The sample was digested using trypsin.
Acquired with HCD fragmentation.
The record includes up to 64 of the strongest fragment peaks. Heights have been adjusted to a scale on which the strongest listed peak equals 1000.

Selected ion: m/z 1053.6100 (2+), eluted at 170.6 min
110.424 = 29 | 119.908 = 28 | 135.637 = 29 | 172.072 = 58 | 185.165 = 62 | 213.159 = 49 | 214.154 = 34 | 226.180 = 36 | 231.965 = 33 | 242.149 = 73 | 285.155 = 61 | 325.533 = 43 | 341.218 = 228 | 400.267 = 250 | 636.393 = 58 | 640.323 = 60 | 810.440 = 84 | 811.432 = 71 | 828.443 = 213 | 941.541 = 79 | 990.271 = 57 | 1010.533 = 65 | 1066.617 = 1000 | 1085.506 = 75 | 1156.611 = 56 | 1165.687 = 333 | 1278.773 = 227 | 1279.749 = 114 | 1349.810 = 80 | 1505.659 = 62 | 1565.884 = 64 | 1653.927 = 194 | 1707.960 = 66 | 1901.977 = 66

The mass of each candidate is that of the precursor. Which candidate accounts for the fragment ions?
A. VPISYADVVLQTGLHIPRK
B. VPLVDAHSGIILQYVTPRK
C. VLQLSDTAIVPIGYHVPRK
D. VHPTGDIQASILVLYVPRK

The answer is VLQLSDTAIVPIGYHVPRK, option C. b and y ions with a match: 1 for A, 1 for B, 11 for C and 1 for D.

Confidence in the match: 0.99
Assignments: 1066.617 (y9); 1165.687 (y10); 400.267 (y3); 341.218 (b3); 1278.773 (y11); 828.443 (b8); 810.440 (b8-H2O); 1349.810 (y12); 941.541 (b9); 242.149 (int. LQ); 811.432 (b8-NH3); 1565.884 (y14); 185.165 (a2); 636.393 (y5); 213.159 (b2); 214.154 (int. LQ-CO)